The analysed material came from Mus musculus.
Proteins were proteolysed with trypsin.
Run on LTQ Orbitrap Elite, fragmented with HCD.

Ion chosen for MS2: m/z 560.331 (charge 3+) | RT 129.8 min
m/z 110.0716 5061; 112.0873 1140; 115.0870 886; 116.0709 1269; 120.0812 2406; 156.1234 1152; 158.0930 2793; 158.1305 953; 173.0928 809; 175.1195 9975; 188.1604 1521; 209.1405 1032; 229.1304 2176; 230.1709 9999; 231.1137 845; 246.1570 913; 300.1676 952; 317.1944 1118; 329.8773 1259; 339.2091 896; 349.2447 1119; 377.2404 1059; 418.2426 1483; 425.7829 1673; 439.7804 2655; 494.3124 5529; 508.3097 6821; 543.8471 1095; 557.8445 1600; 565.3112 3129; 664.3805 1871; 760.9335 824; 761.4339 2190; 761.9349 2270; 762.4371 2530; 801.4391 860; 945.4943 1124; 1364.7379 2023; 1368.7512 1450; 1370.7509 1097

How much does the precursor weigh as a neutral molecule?
1677.971 Da, obtained as 3 × (m/z − 1.00728).

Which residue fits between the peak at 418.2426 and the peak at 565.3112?
Between the peaks lies a gap of 147.0686, matching phenylalanine (F), for which the residue mass is 147.0684.

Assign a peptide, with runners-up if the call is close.
(tmt)-FK(tmt)GSHVFTAAR - 0.99

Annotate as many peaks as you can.
m/z 110.0716: imm H
m/z 112.0873: imm R-NH3
m/z 120.0812: imm F
m/z 158.0930: y1-NH3
m/z 173.0928: int TA
m/z 175.1195: y1
m/z 229.1304: y2-NH3
m/z 230.1709: tag ion
m/z 246.1570: y2
m/z 300.1676: y3-NH3
m/z 317.1944: y3
m/z 349.2447: a1
m/z 377.2404: b1
m/z 418.2426: y4
m/z 439.7804: b4++
m/z 508.3097: b5++
m/z 557.8445: b6++
m/z 565.3112: y5
m/z 664.3805: y6
m/z 801.4391: y7
m/z 945.4943: y9

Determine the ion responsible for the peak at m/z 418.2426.
The ion y4 accounts for m/z 418.2426: the last 4 residues (TAAR), charge 1+.

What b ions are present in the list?
b1, b4, b5 and b6.

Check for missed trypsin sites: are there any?
1 (after K2).

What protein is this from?
Lupus La protein homolog (Ssb, P32067), residues 339 to 349.